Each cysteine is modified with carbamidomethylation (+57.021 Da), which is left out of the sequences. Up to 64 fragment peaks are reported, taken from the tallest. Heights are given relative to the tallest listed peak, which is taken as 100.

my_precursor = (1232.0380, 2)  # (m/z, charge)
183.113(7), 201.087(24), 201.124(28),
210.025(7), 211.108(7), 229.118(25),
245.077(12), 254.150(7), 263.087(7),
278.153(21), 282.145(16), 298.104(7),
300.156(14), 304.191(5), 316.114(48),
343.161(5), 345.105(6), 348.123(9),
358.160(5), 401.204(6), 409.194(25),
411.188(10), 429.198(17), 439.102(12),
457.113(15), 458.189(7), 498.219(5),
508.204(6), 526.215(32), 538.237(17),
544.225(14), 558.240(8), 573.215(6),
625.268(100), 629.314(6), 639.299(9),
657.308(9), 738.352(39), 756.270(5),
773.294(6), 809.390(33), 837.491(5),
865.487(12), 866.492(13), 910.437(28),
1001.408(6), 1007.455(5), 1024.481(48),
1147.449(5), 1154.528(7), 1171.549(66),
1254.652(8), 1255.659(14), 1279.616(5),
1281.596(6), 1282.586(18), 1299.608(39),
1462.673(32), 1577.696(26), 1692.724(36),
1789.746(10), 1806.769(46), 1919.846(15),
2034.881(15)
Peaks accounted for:
y5 625.268
y10 1171.549
internal-AED 316.114
y9 1024.481
y15 1806.769
y11 1299.608
y6 738.352
y14 1692.724
y7 809.390
y12 1462.673
b5-H2O 526.215
y8 910.437
a2 201.124
y13 1577.696
y3 409.194
b2 229.118
internal-AE 201.087
y2 278.153
y11-NH3 1282.586
y4 538.237
b4 429.198
b3-H2O 282.145
y17 2034.881
y16 1919.846
b3 300.156
b5 544.225
internal-ED 245.077
y15-NH3 1789.746
b4-H2O 411.188
internal-SEM 348.123
b6 657.308
b6-H2O 639.299
y10-NH3 1154.528
internal-MM 263.087
internal-DLND 458.189
internal-AED-H2O 298.104
b2-H2O 211.108
a6 629.314
a4 401.204
y11-H2O 1281.596
b9 1001.408
internal-NDD 345.105
y9-NH3 1007.455
internal-EDL 358.160
internal-DLN 343.161
b10-NH3 1147.449
Likeliest peptide: EVAEDLNDDYQFNTAISEMMK
P(correct): 99%
Formula: C104H159N25O40S2; Mass error: -0.1 ppm; Backbone bonds with an ion: 18 of 20; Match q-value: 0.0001; Source protein: Leucine--tRNA ligase (leuS, P73274); Protein positions: 722-742; Species: Synechocystis sp.; Measured neutral mass: 2462.061 Da

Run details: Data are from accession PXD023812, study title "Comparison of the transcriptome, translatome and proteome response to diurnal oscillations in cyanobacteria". In terms of species, the sample is from Synechocystis sp. PCC 6803 substr. GT-I. Recorded for this sample: strain: PCC 6803 substrain GT-I; material: cells; medium: BG-11; setting: turbidostat photobioreactor, artificial day-night light regime, 7% CO2. Enzymatic digestion was performed using trypsin. Run on Q Exactive HF, fragmented with HCD.